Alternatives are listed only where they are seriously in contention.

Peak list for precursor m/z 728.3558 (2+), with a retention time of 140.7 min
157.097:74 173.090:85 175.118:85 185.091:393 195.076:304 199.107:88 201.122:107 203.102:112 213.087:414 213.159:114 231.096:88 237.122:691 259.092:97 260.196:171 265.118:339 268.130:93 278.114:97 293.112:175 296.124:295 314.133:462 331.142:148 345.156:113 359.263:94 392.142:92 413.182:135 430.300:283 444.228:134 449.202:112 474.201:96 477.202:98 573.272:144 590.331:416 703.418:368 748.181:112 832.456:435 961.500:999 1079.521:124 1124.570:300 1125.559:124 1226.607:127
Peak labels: 961.500 -> y8+, 237.122 -> internal-TY-CO, 314.133 -> b3-H2O+, 832.456 -> y7+, 590.331 -> y5+, 213.087 -> b2-H2O+, 703.418 -> y6+, 265.118 -> internal-TY, 1124.570 -> y9+, 430.300 -> y4+, 293.112 -> internal-YE, 260.196 -> y2+, 331.142 -> internal-C(+57.02)AV, 444.228 -> internal-IC(+57.02)AV, 213.159 -> internal-VI, 345.156 -> internal-IC(+57.02)A, 203.102 -> a2+, 477.202 -> b4-H2O+, 259.092 -> internal-EE, 474.201 -> internal-EIC(+57.02)A, 359.263 -> y3+, 231.096 -> b2+
Peptide candidates: {"ETTYEEIC(+57.02)AVIK": 0.99}
Modifications: carbamidomethylation on C8 | Monoisotopic mass: 1454.6963 Da | Error: +0.5 ppm | Share of listed intensity explained: 70% | Bond coverage: 9 of 11 | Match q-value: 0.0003

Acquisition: Biomass on GFF filters; SDS extraction with 95 °C heating, reduction, alkylation, trypsin digestion; 2 µg injected on UltiMate 3000 RSLCnano with online two-dimensional active modulation, Orbitrap Fusion DDA, 240 min; some runs repeated with high AGC target. Peptides were generated by digestion with trypsin. Instrument of acquisition: Orbitrap Fusion.